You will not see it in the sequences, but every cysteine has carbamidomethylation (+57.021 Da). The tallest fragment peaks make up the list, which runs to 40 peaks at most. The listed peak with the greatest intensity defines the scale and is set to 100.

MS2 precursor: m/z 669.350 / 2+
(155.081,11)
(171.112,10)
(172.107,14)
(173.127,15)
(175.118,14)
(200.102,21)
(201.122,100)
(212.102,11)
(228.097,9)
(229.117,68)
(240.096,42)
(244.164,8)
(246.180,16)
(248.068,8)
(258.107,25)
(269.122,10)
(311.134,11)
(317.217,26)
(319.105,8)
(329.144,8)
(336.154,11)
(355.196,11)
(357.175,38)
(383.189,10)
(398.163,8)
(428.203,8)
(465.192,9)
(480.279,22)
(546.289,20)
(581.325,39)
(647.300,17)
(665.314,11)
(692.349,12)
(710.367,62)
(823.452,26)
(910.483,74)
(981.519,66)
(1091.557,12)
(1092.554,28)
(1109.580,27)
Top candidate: VEQASIETYAVK - 99%
Modified residues: none
Formula: C59H96N14O21
Theoretical neutral mass: 1336.6874 Da
Matched intensity: 82%
Measured neutral mass: 1336.685 Da
Residues the ladder does not order: V1-E2, V11-K12
Ion assignments: {"171.112": "internal-AV", "172.107": "internal-QA-CO", "200.102": "internal-QA", "201.122": "a2", "229.117": "b2", "240.096": "internal-EQ-H2O", "246.180": "y2", "258.107": "internal-EQ", "311.134": "internal-EQA-H2O", "317.217": "y3", "329.144": "internal-EQA", "336.154": "internal-TYA", "357.175": "b3", "465.192": "internal-ETYA", "480.279": "y4", "546.289": "y10-H2O(2+)", "581.325": "y5", "710.367": "y6", "823.452": "y7", "910.483": "y8", "981.519": "y9", "1091.557": "y10-H2O", "1092.554": "y10-NH3", "1109.580": "y10"}

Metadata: Digestion was done with trypsin. Precursors were fragmented using HCD; instrument: Q Exactive.